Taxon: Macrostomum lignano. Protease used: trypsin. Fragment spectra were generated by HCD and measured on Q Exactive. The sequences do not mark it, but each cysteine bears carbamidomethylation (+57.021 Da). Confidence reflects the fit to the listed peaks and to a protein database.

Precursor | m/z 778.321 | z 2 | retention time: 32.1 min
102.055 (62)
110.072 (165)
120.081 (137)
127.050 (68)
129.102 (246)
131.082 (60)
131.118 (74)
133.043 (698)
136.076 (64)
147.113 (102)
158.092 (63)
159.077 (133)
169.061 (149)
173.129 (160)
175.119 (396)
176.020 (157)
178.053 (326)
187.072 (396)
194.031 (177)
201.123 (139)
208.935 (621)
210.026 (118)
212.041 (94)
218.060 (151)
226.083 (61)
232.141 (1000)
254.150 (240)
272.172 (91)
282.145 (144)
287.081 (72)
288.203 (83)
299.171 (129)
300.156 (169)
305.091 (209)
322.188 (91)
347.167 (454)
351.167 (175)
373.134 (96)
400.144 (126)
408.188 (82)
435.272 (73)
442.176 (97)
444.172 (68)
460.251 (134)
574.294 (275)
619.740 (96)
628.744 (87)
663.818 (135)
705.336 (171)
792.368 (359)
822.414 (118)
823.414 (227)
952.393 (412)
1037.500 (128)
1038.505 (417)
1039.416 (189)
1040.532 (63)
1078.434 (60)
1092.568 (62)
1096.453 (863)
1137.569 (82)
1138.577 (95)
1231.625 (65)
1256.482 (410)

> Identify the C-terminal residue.
The residue is arginine (R).

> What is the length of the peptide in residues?
It has 14 residues.

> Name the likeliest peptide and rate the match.
1. EGICGSCSMNIDGR	confident

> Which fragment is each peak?
y2 (232.141), y10 (1096.453), imm(C(cam)) (133.043), y3 (347.167), y8 (952.393), y11 (1256.482), y1 (175.119), b2 (187.072), y7 (792.368), y5 (574.294), internal CGS (305.091), y6 (705.336), b3 (300.156), internal CG (218.060), b2-H2O (169.061), b3-H2O (282.145), y4 (460.251), a2 (159.077), b4-H2O (442.176), y11-H2O^2 (619.740), y11^2 (628.744), internal CGS-H2O (287.081), y1-NH3 (158.092), a1 (102.055), y10-H2O (1078.434)

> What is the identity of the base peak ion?
m/z 232.141 is identified as y2, representing the last 2 residues (GR), charge 1+.

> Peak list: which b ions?
b2 and b3.

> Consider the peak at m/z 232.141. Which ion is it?
Identity of m/z 232.141: y2 - the last 2 residues (GR), charge 1+.